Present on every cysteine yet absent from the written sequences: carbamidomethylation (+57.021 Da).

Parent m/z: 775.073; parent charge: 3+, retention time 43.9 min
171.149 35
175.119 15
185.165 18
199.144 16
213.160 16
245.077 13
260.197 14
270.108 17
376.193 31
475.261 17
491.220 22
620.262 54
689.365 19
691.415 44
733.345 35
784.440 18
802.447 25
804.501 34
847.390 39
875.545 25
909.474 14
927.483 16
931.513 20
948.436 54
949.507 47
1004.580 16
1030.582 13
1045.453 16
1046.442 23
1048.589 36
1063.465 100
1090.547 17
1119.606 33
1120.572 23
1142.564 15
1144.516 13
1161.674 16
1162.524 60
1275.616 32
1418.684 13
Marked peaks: 175.12: y1, 376.19: y3, 491.22: y4, 620.26: y5, 733.35: y6, 847.39: y7, 948.44: y8, 1063.47: y9, 1162.52: y10, 1275.62: y11, 689.37: b6, 802.45: b7, 949.51: b8, 475.26: b8 2+, 1048.59: b9, 1161.67: b10, 1045.45: y9-H2O, 1046.44: y9-NH3, 1144.52: y10-H2O, 784.44: b7-H2O, 931.51: b8-H2O, 1030.58: b9-H2O, 185.17: VL-CO internal, 213.16: VL internal, 245.08: ED internal
Proposed sequence: EFKGQVLFVLVDTNIEDNSR
Est. probability: 99%
Modifications: none
Theoretical neutral mass: 2322.1856 Da
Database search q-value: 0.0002
Neutral mass: 2322.197 Da

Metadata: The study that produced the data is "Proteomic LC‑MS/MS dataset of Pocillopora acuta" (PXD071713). Sample: Pocillopora acuta. Conditions of this sample: material: whole larvae (pool of 10); time: planula larva. The proteins had been digested by trypsin. Setup: Q Exactive HF, HCD.